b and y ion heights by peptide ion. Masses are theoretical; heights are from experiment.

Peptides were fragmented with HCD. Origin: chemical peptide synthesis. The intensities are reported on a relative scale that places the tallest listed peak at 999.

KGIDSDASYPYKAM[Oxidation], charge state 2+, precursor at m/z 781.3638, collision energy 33
```text
166.053,274 <y1>
186.124,82 <b2>
237.090,493 <y2>
299.208,192 <b3>
365.185,602 <y3>
414.235,315 <b4>
469.217,27 <b9++>
501.267,68 <b5>
517.743,41 <b10++>
528.249,96 <y4>
599.275,27 <b11++>
616.294,219 <b6>
625.301,862 <y5>
663.322,27 <b12++>
687.331,164 <b7>
698.841,411 <b13++>
774.363,287 <b8>
788.365,137 <y6>
875.397,96 <y7>
937.426,999 <b9>
946.434,96 <y8>
1034.479,82 <b10>
1061.461,27 <y9>
1148.493,96 <y10>
1197.542,452 <b11>
1263.520,68 <y11>
1325.637,55 <b12>
1376.604,14 <y12>
1433.625,68 <y13>
```

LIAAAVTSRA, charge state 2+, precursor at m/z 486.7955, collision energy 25
```text
227.175,460 <b2>
298.213,190 <b3>
333.188,40 <y3>
369.250,80 <b4>
373.711,30 <y8++>
430.253,20 <y9++>
434.236,170 <y4>
440.287,50 <b5>
442.272,20 <b9++>
533.304,220 <y5>
539.355,20 <b6>
604.341,280 <y6>
675.378,230 <y7>
746.416,999 <y8>
859.500,30 <y9>
```

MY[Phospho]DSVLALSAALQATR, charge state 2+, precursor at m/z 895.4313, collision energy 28
```text
347.204,80 <y3>
375.077,150 <b2>
475.262,110 <y4>
490.104,210 <b3>
577.136,200 <b4>
588.346,120 <y5>
659.383,180 <y6>
676.205,160 <b5>
730.421,310 <y7>
789.289,90 <b6>
817.453,819 <y8>
860.326,140 <b7>
930.537,729 <y9>
973.410,60 <b8>
1001.574,909 <y10>
1114.658,999 <y11>
1213.726,130 <y12>
1300.758,110 <y13>
1415.785,40 <y14>
```

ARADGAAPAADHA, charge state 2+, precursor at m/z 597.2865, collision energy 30
```text
227.114,480 <y2>
228.146,30 <b2>
342.141,140 <y3>
355.683,30 <b8++>
391.201,60 <b9++>
413.178,90 <y4>
414.210,210 <b4>
484.215,30 <y5>
542.268,50 <b6>
552.763,509 <b12++>
561.768,200 <y12++>
581.268,190 <y6>
613.305,350 <b7>
652.305,60 <y7>
780.363,120 <y9>
781.395,140 <b9>
852.432,180 <b10>
966.428,40 <y11>
967.459,999 <b11>
```

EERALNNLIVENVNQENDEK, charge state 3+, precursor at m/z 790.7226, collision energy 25
```text
147.113,80 <y1>
259.092,30 <b2>
276.155,100 <y2>
391.182,110 <y3>
414.204,280 <b7++>
470.746,839 <b8++>
505.225,180 <y4>
527.288,579 <b9++>
545.244,40 <y9++>
576.822,220 <b10++>
599.315,60 <b5>
609.765,90 <y10++>
634.268,210 <y5>
641.344,160 <b11++>
659.299,220 <y11++>
698.365,190 <b12++>
713.358,50 <b6>
715.842,50 <y12++>
747.899,400 <b13++>
762.326,150 <y6>
804.921,40 <b14++>
827.401,410 <b7>
868.950,80 <b15++>
876.369,999 <y7>
933.471,30 <b16++>
940.485,859 <b8>
975.438,170 <y8>
1053.569,729 <b9>
1089.481,500 <y9>
1152.637,180 <b10>
1218.523,549 <y10>
1281.680,110 <b11>
1317.592,779 <y11>
1430.676,130 <y12>
```

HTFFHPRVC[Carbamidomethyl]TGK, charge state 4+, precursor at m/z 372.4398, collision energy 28
```text
147.113,60 <y1>
204.134,50 <y2>
239.114,120 <b2>
273.150,30 <y7+++>
305.182,30 <y3>
318.836,30 <y8+++>
335.658,70 <b5++>
360.695,20 <y6++>
386.182,110 <b3>
394.859,30 <b9+++>
409.221,999 <y7++>
416.882,10 <y10+++>
428.542,20 <b10+++>
447.549,40 <b11+++>
450.564,10 <y11+++>
465.213,10 <y4>
477.751,100 <y8++>
533.251,230 <b4>
551.285,60 <y9++>
564.281,20 <y5>
591.785,10 <b9++>
624.819,10 <y10++>
642.309,10 <b10++>
670.310,10 <b5>
817.435,60 <y7>
```

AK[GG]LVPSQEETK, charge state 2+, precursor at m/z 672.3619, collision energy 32
```text
147.113,20 <y1>
248.160,30 <y2>
314.182,90 <b2>
377.203,30 <y3>
427.266,130 <b3>
506.246,40 <y4>
526.335,110 <b4>
634.304,20 <y5>
636.843,20 <y10++>
721.336,50 <y6>
818.389,999 <y7>
917.457,260 <y8>
1030.542,320 <y9>
```

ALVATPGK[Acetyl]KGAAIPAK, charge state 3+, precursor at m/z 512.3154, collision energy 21
```text
185.128,210 <b2>
284.197,90 <b3>
315.203,30 <y3>
355.234,20 <b4>
456.282,20 <b5>
540.332,180 <y11++>
590.856,190 <y12++>
626.375,599 <y13++>
627.382,30 <y7>
675.909,999 <y14++>
732.451,10 <y15++>
```

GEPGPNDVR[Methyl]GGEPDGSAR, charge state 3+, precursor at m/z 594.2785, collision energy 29
```text
187.071,125 <b2>
301.648,83 <y6++>
390.210,125 <y4>
497.241,83 <b10++>
557.784,583 <y11++>
602.289,83 <y6>
615.297,42 <y12++>
672.319,42 <y13++>
720.845,416 <y14++>
749.356,666 <y15++>
797.882,999 <y16++>
```

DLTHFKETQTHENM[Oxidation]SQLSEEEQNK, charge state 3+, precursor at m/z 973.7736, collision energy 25
```text
261.156,666 <y2>
467.225,666 <b4>
518.257,333 <y4>
614.293,666 <b5>
647.299,333 <y5>
669.826,999 <b11++>
734.347,999 <b12++>
791.368,666 <b13++>
859.868,666 <y14++>
863.374,999 <y7>
864.886,999 <b14++>
908.402,333 <b15++>
910.392,333 <y15++>
972.431,999 <b16++>
976.458,666 <y8>
1028.973,999 <b17++>
1089.466,333 <y18++>
1137.011,333 <b19++>
1153.514,999 <y19++>
1201.532,666 <b20++>
1227.048,666 <y20++>
1266.053,333 <b21++>
```

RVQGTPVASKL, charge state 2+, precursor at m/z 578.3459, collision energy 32
```text
256.177,10 <b2>
260.197,320 <y2>
271.656,20 <b5++>
320.182,110 <b6++>
347.229,190 <y3>
369.716,40 <b7++>
384.235,20 <b3>
405.235,70 <b8++>
418.266,110 <y4>
441.257,20 <b4>
512.799,40 <b10++>
542.305,320 <b5>
614.387,60 <y6>
738.426,669 <b7>
809.463,979 <b8>
896.495,999 <b9>
1024.590,30 <b10>
```